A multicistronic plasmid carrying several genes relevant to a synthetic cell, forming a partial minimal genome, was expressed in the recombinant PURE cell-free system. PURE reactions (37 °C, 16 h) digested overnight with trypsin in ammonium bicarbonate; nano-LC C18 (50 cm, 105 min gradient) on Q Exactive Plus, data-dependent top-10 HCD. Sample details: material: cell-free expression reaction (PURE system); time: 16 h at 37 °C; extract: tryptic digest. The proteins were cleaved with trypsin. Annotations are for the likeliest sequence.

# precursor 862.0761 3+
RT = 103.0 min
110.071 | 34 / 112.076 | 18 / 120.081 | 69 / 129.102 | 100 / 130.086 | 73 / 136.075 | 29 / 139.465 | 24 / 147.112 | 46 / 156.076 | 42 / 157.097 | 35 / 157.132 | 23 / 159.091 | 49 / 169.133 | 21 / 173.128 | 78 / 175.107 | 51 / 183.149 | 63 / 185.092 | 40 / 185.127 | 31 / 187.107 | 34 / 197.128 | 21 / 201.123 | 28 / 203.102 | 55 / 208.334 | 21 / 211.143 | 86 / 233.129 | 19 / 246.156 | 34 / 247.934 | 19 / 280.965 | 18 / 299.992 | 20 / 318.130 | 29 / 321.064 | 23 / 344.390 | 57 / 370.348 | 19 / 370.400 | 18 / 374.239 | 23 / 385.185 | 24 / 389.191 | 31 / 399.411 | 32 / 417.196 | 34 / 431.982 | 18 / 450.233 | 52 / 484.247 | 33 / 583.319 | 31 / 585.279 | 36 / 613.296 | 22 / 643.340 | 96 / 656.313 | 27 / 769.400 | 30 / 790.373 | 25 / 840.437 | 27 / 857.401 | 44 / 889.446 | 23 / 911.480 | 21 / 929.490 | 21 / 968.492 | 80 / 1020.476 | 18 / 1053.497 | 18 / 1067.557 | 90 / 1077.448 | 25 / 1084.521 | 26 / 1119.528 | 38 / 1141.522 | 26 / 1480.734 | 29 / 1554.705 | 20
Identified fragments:
  147.11 y1 +K
  374.24 y3 +NI
  643.34 y6 +PGD
  790.37 y7 +M[+15.9949]
  889.45 y8 +V
  1020.48 y9 +M
  1084.52 y20++
  203.10 b2 +TT
  318.13 b3 +D
  417.20 b4 +V
  129.10 y1-H2O
  130.09 y1-NH3
  185.09 b2-H2O
  175.11 a2
Suggested sequence: TTDVTGTIELPEGVEMVM[+15.9949]PGDNIK + a sodium ion in place of a proton (+21.982 Da) (site open)
How sure: 0.40
Neutral mass: 2583.206 Da